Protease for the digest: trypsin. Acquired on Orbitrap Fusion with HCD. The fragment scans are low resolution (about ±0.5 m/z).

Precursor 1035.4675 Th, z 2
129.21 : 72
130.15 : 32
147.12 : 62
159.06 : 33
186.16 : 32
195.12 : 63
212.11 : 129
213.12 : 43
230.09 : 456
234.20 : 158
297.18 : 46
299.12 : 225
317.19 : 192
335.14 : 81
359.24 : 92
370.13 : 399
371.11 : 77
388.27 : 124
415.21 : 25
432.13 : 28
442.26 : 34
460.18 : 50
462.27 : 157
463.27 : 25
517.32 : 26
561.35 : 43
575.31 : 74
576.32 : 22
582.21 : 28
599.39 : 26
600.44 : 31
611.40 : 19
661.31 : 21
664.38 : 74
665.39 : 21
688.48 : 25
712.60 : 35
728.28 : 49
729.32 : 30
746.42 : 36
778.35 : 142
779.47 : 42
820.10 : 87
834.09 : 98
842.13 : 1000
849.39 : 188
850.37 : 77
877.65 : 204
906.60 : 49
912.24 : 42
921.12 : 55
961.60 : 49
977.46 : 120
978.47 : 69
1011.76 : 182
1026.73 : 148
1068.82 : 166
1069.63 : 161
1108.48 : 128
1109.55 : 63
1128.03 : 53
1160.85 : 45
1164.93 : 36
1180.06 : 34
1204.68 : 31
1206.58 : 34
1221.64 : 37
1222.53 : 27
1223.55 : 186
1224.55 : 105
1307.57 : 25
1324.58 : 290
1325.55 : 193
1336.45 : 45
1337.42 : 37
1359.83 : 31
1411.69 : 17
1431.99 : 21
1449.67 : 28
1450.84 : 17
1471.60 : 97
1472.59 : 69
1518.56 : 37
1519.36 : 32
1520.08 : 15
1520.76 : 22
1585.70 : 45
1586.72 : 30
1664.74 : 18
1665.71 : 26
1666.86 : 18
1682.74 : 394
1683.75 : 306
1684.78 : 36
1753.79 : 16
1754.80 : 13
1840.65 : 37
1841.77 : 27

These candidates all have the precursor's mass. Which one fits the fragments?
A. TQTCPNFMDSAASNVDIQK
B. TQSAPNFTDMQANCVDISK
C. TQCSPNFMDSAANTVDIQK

Option B.

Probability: 0.99
Fragment matches:
y15(2+): 842.13
b2: 230.09
b4-H2O: 370.13
y15: 1682.74
y15+i: 1683.75
y12: 1324.58
b3-H2O: 299.12
y16(2+): 877.65
y12+i: 1325.55
b3: 317.19
y8: 849.39
y11: 1223.55
y2: 234.20
y4: 462.27
precursor-H2O(2+): 1026.73
y7: 778.35
b2-H2O: 212.11
y10: 1108.48
b4: 388.27
y9: 977.46
y11+i: 1224.55
y13: 1471.60
y8+i: 850.37
y6: 664.38
y13+i: 1472.59
y9+i: 978.47
y10+i: 1109.55
y1: 147.12
y17(2+): 921.12
b7-H2O: 728.28
y14: 1585.70
y5: 561.35
y7+i: 779.47
b11: 1221.64
b7: 746.42
y11-NH3: 1206.58
y14+i: 1586.72
b6-NH3: 582.21
b11+i: 1222.53
b6: 599.39
y15-NH3: 1665.71
y12-NH3: 1307.57
y4+i: 463.27
y6+i: 665.39
y15-H2O: 1664.74
y15-NH3+i: 1666.86
y16: 1753.79
y16+i: 1754.80